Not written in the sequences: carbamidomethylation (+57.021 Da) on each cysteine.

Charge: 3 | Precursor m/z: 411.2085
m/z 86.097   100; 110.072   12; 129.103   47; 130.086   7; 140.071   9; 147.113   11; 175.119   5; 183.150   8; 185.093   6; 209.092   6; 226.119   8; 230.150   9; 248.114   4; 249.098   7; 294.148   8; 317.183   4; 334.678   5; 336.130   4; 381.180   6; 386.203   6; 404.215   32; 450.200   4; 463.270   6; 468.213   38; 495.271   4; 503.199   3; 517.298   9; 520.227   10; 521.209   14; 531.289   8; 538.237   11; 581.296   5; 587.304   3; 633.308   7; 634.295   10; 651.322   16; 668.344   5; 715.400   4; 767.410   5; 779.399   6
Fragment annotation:
86.097 → imm. L/I
129.103 → y1-H2O
468.213 → y4
404.215 → y4-CH4SO
651.322 → b6
521.209 → b5-NH3
110.072 → imm. H
538.237 → b5
147.113 → y1
520.227 → b5-H2O
634.295 → b6-NH3
517.298 → y5-CH4SO
230.150 → y2-CH4SO
294.148 → y2
633.308 → b6-H2O
130.086 → y1-NH3
249.098 → b2-NH3
381.180 → y3
386.203 → internal SANL
581.296 → y5
317.183 → y3-CH4SO
248.114 → b2-H2O
450.200 → y4-H2O
336.130 → b3-NH3
Peptide call: QHSANLISSM(ox)K
Est. probability: 0.99
Elemental formula: C50H86N16O18S
Bond coverage: 6 of 10

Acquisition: The sample originates from Dicentrarchus labrax. Sample details: material: liver; time: 85 days of feeding. The peptides come from proteins digested with trypsin. Instrument: Q Exactive.